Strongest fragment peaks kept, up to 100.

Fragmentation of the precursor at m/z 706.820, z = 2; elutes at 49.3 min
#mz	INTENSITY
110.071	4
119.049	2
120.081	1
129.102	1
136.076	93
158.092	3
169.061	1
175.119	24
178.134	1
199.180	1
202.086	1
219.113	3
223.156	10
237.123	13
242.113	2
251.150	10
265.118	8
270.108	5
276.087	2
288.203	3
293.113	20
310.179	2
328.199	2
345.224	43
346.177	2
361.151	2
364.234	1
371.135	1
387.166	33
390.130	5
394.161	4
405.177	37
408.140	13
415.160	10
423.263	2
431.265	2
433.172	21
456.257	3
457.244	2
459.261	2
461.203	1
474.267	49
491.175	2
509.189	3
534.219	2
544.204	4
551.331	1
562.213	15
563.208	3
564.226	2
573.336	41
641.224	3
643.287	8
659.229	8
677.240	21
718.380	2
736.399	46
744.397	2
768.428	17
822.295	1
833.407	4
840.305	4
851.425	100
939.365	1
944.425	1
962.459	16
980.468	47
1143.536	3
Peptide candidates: {"[Gln->pyro-Glu]-QGTYEDYVEGLR": "99%"}
Modifications: cyclisation to pyroglutamate on the N-terminus
Elemental formula: C62H89N15O23
Cleavages seen: 10 of 11
From protein: Myosin light polypeptide 6 (MYL6, P60660)
Position in protein: 83-94
Species: Homo sapiens
Residues the ladder does not order: Q1-G2
Peak assignments: y1 at 175.119, y2 at 288.203, y3 at 345.224, y4 at 474.267, y5 at 573.336, y6 at 736.399, y7 at 851.425, y8 at 980.468, y9 at 1143.536, b2 at 169.061, b3 at 270.108, b4 at 433.172, b5 at 562.213, b6 at 677.240, b7 at 840.305, b8 at 939.365, y1-NH3 at 158.092, y3-NH3 at 328.199, y4-H2O at 456.257, y4-NH3 at 457.244, y8-H2O at 962.459, b4-H2O at 415.160, b5-H2O at 544.204, b6-H2O at 659.229, b7-H2O at 822.295, a3 at 242.113, a4 at 405.177, a5 at 534.219, internal TY-CO at 237.123, internal TY at 265.118, internal YE at 293.113, internal YED-H2O at 390.130, internal TYE at 394.161, internal YED at 408.140, internal TYED at 509.189, Imm-Y at 136.076

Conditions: Sample origin: Homo sapiens. Precursors were fragmented using HCD.